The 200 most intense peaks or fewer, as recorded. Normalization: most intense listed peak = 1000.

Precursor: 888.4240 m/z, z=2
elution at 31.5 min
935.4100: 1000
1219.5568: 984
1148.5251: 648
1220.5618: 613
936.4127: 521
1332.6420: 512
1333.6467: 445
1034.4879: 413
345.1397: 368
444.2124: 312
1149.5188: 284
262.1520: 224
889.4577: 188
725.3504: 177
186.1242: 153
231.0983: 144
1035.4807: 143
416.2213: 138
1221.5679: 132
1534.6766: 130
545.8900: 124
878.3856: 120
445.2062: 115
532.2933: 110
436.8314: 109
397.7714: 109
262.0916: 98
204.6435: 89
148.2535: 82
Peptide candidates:
- TENVLANVGGDDITDSR 0.99
Chemical formula: C71H118N22O31
Monoisotopic mass: 1774.8333 Da
Mass error: +0.1 ppm
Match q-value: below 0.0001
Protein: aminomethyltransferase (gcvT, A0A0D8FXL8)
Location: 118-134
Peptide ends: one end was not made by the enzyme
Order taken from the database: T1-E2, G10-D15, S16-R17
Fragment assignments:
231.0983  b2
262.1520  y2
345.1397  b3
444.2124  b4
725.3504  b7-NH3
878.3856  y8
935.4100  y9
936.4127  y9 13C
1034.4879  y10
1148.5251  y11
1149.5188  y11 13C
1219.5568  y12
1220.5618  y12 13C
1221.5679  y12 13C2
1332.6420  y13
1333.6467  y13 13C

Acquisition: Sample: Ferrimicrobium acidiphilum DSM 19497. Cells lysed in 1% SDS with sonication, reduced with TCEP, alkylated with iodoacetamide, chloroform-methanol precipitated, trypsin digested, SepPak cleaned, basic reverse phase fractionated into 12 fractions; nano C18 LC on Orbitrap Fusion, DDA HCD. Sample conditions: strain: DSM 19497; material: cells. Protein digestion was performed with trypsin. Peptides were fragmented with HCD and the spectra were recorded on Orbitrap Fusion.